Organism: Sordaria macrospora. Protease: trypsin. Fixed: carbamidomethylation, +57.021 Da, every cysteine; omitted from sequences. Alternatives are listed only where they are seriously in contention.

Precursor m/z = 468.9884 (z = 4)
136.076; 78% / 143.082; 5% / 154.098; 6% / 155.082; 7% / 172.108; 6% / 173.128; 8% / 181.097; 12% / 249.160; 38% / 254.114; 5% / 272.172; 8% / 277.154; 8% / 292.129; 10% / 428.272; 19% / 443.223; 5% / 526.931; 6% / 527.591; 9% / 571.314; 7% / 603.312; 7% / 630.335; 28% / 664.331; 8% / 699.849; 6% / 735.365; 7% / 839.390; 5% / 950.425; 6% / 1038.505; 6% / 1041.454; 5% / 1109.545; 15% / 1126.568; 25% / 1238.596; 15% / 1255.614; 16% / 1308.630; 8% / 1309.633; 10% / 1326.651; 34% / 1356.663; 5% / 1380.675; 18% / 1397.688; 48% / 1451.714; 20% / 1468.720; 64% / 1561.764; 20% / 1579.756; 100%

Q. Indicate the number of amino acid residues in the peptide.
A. Length: 17 residues.

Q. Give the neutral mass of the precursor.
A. 1871.924 Da, where the mass equals 4 times (m/z − 1.00728).

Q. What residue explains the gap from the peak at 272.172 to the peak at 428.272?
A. The residue matching the gap of 156.100 is arginine (R), residue mass 156.101.

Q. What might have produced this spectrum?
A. IYQAAAEAGRPDSDRPR (almost certain, 99%)

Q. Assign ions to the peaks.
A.
y2	272.172
y3	428.272
y5	630.335
y10	1126.568
y11	1255.614
y12	1326.651
y13	1397.688
y14	1468.720
b2	277.154
y9-NH3	1038.505
y10-NH3	1109.545
y11-NH3	1238.596
y12-H2O	1308.630
y12-NH3	1309.633
y13-NH3	1380.675
y14-NH3	1451.714
y15-NH3	1579.756
a2	249.160
AA internal	143.082
YQ internal	292.129
imm(Y)	136.076